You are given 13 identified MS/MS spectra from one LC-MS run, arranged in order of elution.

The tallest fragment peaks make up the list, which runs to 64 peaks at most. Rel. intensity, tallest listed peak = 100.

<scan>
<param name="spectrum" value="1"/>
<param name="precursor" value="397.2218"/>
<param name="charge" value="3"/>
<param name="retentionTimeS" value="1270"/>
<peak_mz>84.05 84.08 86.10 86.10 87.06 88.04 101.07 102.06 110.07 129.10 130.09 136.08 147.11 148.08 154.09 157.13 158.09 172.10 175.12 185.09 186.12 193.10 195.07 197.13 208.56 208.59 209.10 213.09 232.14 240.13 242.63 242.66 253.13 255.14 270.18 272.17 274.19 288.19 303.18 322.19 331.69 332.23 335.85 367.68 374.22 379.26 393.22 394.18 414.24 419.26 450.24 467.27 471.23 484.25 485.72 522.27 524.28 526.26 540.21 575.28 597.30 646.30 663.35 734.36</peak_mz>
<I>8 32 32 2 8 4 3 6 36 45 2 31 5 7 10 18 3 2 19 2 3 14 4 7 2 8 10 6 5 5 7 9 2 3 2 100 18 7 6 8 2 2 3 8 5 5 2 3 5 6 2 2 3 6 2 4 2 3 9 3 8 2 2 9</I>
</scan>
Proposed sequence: AIHAGQKPDPR (90%)
Identified fragments:
175.12 y1
272.17 y2
484.25 y4
242.63 y4²⁺
335.85 y9³⁺
322.19 b3
393.22 b4
450.24 b5
158.09 y1-NH3
255.14 y2-NH3
157.13 a2
394.18 int. HAGQ
84.05 imm(Q-NH3)
84.08 imm(K-NH3)
86.10 imm(L/I)
88.04 imm(D)
101.07 imm(Q)
110.07 imm(H)

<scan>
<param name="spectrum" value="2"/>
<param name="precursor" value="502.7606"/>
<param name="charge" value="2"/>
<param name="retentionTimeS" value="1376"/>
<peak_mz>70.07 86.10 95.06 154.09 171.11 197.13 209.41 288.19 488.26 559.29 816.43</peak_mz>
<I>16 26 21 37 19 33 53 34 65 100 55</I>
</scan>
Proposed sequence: STGSLAGQAGR (90%)
Identified fragments:
488.26 y5
559.29 y6
816.43 y9
86.10 imm(L/I)

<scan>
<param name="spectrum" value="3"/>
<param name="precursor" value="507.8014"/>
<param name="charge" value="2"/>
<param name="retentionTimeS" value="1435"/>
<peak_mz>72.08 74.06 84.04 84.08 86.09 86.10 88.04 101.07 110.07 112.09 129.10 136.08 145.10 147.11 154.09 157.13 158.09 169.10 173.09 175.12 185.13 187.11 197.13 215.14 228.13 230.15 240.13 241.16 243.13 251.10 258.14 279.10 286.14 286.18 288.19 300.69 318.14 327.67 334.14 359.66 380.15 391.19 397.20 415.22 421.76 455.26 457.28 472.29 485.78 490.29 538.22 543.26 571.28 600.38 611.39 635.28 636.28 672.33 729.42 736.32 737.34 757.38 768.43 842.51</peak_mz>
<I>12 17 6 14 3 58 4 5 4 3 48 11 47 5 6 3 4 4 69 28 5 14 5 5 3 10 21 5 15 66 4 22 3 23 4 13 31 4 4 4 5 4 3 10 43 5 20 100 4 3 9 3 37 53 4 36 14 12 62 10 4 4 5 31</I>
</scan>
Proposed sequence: TALEKPVTR (99%)
Identified fragments:
175.12 y1
472.29 y4
600.38 y5
300.69 y5²⁺
729.42 y6
842.51 y7
421.76 y7²⁺
457.28 y8²⁺
173.09 b2
286.18 b3
415.22 b4
158.09 y1-NH3
455.26 y4-NH3
228.13 y4-NH3²⁺
74.06 a1
145.10 a2
157.13 int. AL-CO
185.13 int. AL
197.13 int. PV
215.14 int. LE-CO
230.15 int. EK-CO
240.13 int. EK-H2O
243.13 int. LE
258.14 int. EK
72.08 imm(V)
84.04 imm(E-H2O)
84.08 imm(K-NH3)
86.10 imm(L/I)
112.09 imm(R-NH3)

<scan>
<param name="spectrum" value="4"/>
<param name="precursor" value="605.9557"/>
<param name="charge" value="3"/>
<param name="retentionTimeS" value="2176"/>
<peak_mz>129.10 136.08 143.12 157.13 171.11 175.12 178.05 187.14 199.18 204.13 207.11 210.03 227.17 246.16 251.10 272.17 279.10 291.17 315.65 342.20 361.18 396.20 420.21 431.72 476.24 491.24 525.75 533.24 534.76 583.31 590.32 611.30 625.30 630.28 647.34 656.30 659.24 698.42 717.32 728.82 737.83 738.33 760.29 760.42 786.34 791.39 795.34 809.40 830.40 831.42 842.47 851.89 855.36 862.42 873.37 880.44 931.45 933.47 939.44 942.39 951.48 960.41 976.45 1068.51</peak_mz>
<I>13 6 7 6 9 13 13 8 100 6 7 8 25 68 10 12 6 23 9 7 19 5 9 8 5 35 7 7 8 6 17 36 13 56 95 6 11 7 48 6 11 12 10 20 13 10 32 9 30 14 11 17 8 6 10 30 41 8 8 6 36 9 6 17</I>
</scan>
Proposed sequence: LLDYNEHTLSPGDDAR (99%)
Identified fragments:
175.12 y1
246.16 y2
361.18 y3
533.24 y5
630.28 y6
315.65 y6²⁺
717.32 y7
830.40 y8
931.45 y9
1068.51 y10
534.76 y10²⁺
656.30 y12²⁺
737.83 y13²⁺
795.34 y14²⁺
851.89 y15²⁺
227.17 b2
342.20 b3
525.75 y10-H2O²⁺
728.82 y13-H2O²⁺
786.34 y14-H2O²⁺
199.18 a2
251.10 int. DY-CO
279.10 int. DY
136.08 imm(Y)
738.33 y13²⁺ M+1

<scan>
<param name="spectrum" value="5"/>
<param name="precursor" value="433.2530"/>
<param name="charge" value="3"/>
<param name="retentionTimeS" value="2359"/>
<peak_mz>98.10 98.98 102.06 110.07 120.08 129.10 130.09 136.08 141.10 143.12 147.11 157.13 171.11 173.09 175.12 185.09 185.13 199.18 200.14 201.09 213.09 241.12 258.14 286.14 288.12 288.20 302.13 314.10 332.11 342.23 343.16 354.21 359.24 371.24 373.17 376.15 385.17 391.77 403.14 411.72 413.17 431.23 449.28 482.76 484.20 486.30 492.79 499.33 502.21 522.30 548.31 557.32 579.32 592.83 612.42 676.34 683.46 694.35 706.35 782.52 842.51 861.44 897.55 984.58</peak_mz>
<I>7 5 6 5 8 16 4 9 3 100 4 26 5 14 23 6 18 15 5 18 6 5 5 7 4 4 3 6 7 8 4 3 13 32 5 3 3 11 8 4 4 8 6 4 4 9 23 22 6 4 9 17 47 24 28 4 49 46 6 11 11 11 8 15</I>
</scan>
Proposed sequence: IAESDVALKPVR (99%)
Identified fragments:
175.12 y1
371.24 y3
499.33 y4
612.42 y5
683.46 y6
342.23 y6²⁺
782.52 y7
391.77 y7²⁺
897.55 y8
449.28 y8²⁺
984.58 y9
492.79 y9²⁺
557.32 y10²⁺
592.83 y11²⁺
185.13 b2
354.21 y3-NH3
548.31 y10-H2O²⁺
157.13 a2
143.12 int. VA-CO
171.11 int. VA
173.09 int. AE-CO
201.09 int. AE
286.14 int. DVA
288.12 int. AES
302.13 int. SDV
314.10 int. ESD-H2O
332.11 int. ESD
373.17 int. SDVA
102.06 imm(E)

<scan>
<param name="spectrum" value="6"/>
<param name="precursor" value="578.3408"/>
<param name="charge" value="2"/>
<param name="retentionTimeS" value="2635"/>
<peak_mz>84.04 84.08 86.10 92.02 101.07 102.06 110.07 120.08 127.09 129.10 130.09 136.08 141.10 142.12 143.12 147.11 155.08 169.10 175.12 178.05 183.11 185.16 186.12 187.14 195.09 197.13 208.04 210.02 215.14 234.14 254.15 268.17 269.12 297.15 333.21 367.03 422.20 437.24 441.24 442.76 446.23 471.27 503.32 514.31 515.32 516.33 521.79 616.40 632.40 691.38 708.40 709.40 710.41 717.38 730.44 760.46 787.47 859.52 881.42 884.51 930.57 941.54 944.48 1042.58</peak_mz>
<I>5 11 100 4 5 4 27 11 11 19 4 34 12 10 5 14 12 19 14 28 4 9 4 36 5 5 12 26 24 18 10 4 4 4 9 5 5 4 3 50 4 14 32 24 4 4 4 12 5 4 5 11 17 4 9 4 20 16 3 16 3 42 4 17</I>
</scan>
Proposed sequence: GAPAVQLTGITK (95%)
Identified fragments:
147.11 y1
632.40 y6
760.46 y7
859.52 y8
930.57 y9
514.31 y10²⁺
297.15 b4
129.10 y1-H2O
130.09 y1-NH3
101.07 a2
268.17 int. PAV
84.04 imm(Q-NH3)
84.08 imm(K-NH3)
86.10 imm(L/I)

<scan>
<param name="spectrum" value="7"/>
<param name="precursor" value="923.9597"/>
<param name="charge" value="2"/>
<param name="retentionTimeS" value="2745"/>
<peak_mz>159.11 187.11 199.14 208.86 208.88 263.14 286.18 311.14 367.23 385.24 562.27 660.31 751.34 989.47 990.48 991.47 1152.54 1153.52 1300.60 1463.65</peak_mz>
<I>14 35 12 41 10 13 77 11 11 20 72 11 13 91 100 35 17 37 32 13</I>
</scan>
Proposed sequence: SVVVYFYPAASTPGC(+57.02)TK (90%)
Identified fragments:
562.27 y5
989.47 y10
1152.54 y11
187.11 b2
286.18 b3
385.24 b4
367.23 b4-H2O
159.11 a2
199.14 int. VV
263.14 int. VY
311.14 int. YF
990.48 y10 M+1

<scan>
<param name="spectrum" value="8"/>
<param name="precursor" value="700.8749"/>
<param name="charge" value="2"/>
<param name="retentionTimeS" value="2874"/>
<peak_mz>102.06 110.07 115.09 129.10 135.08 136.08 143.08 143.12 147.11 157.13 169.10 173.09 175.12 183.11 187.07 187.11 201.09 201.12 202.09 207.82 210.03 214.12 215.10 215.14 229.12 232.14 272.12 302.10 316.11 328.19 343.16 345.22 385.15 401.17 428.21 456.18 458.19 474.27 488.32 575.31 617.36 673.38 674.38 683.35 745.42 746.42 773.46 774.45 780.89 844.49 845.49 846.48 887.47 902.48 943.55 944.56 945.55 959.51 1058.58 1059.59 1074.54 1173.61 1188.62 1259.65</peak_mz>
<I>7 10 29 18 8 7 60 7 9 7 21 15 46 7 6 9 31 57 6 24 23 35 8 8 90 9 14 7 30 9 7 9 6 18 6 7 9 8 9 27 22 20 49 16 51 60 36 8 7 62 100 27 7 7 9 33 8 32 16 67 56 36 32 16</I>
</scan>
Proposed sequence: AAAEDVVQETLVR (99%)
Identified fragments:
175.12 y1
488.32 y4
617.36 y5
745.42 y6
844.49 y7
943.55 y8
1058.58 y9
143.08 b2
214.12 b3
343.16 b4
458.19 b5
115.09 a2
272.12 int. AAE
316.11 int. AED
102.06 imm(E)

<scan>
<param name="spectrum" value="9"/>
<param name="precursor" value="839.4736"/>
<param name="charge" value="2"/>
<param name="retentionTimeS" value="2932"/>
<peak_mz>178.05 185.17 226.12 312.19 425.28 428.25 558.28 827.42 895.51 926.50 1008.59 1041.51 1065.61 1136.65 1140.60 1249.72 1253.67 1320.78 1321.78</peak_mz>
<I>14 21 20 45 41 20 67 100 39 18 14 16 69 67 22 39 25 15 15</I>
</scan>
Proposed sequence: TPLLLVDVPATPGAADK (90%)
Identified fragments:
558.28 y6
827.42 y9
926.50 y10
1041.51 y11
1140.60 y12
1253.67 y13
312.19 b3
425.28 b4
226.12 int. PGA
Further peaks fit a co-eluting peptide: ATAIALAGLGAHVVLSGR (2+, m/z 838.99): b5 428.25, y9 895.51, y10 1008.59, y11 1065.61, y12 1136.65, y14 1320.78

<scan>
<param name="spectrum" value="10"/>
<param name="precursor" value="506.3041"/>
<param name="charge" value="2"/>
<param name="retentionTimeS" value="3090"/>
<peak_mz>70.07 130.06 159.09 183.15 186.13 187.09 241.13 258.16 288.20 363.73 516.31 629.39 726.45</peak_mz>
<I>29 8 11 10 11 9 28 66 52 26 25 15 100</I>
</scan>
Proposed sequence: WVPLLDIR (99%)
Identified fragments:
288.20 y2
516.31 y4
629.39 y5
726.45 y6
363.73 y6²⁺
258.16 a2
70.07 imm(P)
159.09 imm(W)

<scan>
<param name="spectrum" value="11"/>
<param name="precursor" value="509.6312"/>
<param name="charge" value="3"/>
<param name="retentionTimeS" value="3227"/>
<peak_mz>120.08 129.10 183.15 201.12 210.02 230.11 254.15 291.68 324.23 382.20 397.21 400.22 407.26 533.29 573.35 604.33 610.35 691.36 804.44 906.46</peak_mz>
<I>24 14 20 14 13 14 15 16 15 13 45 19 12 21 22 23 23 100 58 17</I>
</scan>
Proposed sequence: LGTQPIILSASEGLK (90%)
Identified fragments:
533.29 y5
604.33 y6
691.36 y7
804.44 y8
400.22 b4
610.35 b6
129.10 y1-H2O
254.15 b3-H2O
201.12 int. LS
230.11 int. TQ
324.23 int. PII

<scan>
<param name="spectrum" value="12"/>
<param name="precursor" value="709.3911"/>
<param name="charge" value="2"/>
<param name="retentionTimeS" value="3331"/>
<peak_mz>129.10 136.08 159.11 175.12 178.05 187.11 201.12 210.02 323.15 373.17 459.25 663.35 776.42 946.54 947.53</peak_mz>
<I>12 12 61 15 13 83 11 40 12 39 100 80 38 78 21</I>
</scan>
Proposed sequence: SVADVGLLGFPSAGK (90%)
Identified fragments:
459.25 y5
663.35 y7
946.54 y10
187.11 b2
373.17 b4
129.10 y1-H2O
159.11 a2

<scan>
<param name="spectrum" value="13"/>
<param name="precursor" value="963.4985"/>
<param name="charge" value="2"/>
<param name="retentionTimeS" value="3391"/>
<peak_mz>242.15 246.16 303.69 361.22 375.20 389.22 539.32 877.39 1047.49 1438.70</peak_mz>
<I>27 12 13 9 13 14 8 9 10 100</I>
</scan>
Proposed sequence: GIAFVPFFAVASATGEDAR (90%)
Identified fragments:
246.16 y2
877.39 y9
1047.49 y11
1438.70 y14
242.15 b3
389.22 b4
361.22 a4

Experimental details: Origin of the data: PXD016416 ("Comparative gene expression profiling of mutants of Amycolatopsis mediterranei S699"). Organism of origin: Amycolatopsis mediterranei S699. Sample details: material: cells. For digestion, trypsin was used. Measured on Q Exactive.